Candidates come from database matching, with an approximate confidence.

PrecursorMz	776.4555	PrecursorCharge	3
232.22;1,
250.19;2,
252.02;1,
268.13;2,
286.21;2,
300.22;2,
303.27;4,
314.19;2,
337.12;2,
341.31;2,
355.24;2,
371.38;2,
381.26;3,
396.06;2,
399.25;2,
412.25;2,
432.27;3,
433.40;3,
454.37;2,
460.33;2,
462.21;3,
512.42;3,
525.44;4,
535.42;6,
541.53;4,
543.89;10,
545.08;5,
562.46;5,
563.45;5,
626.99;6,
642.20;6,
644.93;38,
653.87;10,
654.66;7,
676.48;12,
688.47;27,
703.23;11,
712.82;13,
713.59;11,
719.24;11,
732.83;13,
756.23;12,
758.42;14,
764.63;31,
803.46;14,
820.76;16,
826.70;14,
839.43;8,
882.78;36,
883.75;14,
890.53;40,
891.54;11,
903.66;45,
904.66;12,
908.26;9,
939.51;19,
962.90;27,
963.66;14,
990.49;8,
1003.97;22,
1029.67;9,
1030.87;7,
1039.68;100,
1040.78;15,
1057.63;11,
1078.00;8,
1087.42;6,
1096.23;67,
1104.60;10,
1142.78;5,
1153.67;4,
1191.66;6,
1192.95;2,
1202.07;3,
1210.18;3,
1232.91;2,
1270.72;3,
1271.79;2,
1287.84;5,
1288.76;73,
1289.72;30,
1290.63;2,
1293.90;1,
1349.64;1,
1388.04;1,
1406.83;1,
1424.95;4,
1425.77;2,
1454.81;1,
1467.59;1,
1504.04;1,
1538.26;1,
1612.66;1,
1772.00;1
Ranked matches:
1. K[+8.0142]LAELINIK[+8.0142]PSTLSDYLNLR[+10.0083]	99%
Matched intensity: 64% | Bond coverage: 15 of 19 | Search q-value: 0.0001 | From protein: Phage cI-like repressor (NWMN_1921, A0A0H3KDZ7) | Neutral mass: 2326.345 Da | Order not shown by the fragments: N7-I8, T12-L13, N18-R20
Assigned peaks:
- y18(2+) or b9, 1039.68
- y11, 1288.76
- y19(2+), 1096.23
- b8, 903.66
- y7, 890.53
- y11(2+), 644.93
- y15(2+), 882.78
- y11 isotope, 1289.72
- y5, 688.47
- y17(2+), 1003.97
- y16(2+), 939.51
- b15(2+), 820.76
- y14(2+), 826.70
- y6, 803.46
- y12(2+), 712.82
- b8 isotope, 904.66
- b6, 676.48
- y7 isotope, 891.54
- y9, 1104.60
- a5, 535.42
- y10, 1191.66
- b5, 563.45
- y4, 525.44
- b3-H2O, 303.27
- y12, 1424.95
- b4-NH3, 433.40
- b4-H2O, 432.27
- y11-H2O, 1270.72
- y3, 412.25
- y12 isotope, 1425.77
- b2, 250.19
- y11-H2O isotope, 1271.79

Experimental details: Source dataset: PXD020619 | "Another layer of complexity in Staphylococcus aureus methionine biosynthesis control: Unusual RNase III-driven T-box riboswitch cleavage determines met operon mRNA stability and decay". Taxonomy: Staphylococcus aureus subsp. aureus str. Newman. Peptides were produced with trypsin as the protease. Fragment masses are of low resolution, good to about 0.5 m/z.